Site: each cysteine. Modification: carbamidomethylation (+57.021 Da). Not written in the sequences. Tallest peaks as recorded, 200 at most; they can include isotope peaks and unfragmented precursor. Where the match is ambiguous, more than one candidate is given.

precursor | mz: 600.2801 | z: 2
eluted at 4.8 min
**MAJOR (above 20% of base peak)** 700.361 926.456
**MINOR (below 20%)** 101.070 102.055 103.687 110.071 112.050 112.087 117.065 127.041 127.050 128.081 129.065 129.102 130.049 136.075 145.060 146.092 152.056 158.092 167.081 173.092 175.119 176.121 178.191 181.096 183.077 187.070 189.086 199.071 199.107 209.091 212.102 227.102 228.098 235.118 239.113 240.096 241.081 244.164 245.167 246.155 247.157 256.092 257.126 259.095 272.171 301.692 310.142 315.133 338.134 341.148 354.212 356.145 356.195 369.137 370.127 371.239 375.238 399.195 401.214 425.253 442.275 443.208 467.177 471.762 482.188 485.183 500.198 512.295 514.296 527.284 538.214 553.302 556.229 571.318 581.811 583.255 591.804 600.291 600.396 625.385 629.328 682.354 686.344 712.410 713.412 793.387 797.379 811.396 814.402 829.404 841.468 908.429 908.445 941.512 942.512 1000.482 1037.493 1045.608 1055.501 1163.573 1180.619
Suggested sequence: GSEPEEEAPVR
Chance of being right: 0.99
Mods: none; Chemical formula: C49H78N14O21; Calculated mass: 1198.5466 Da; Cleavages seen: 8 of 10
Assigned peaks: 102.055 E immonium, 112.087 R-NH3 immonium, 117.065 a2, 127.050 b2-H2O, 145.060 b2, 158.092 y1-NH3, 175.119 y1, 176.121 y1 M+1, 199.107 internal-EP-CO, 209.091 internal-EP-H2O, 227.102 internal-EP, 256.092 b3-H2O, 338.134 internal-EPE-H2O, 354.212 y3-NH3, 356.145 internal-EPE, 371.239 y3, 425.253 y4-NH3, 442.275 y4, 482.188 b5-H2O, 485.183 internal-EPEE, 500.198 b5, 571.318 y5, 682.354 y6-H2O, 700.361 y6, 811.396 y7-H2O, 829.404 y7, 908.445 y8-H2O, 926.456 y8, 1037.493 y9-H2O, 1055.501 y9

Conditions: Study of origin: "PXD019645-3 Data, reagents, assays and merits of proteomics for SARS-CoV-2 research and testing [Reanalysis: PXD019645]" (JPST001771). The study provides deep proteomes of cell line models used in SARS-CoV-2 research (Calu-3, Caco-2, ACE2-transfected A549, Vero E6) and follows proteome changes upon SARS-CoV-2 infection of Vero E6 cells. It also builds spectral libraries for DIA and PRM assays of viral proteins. Sample details: material: cells. Digestion enzyme: trypsin. Spectra from Orbitrap Fusion Lumos.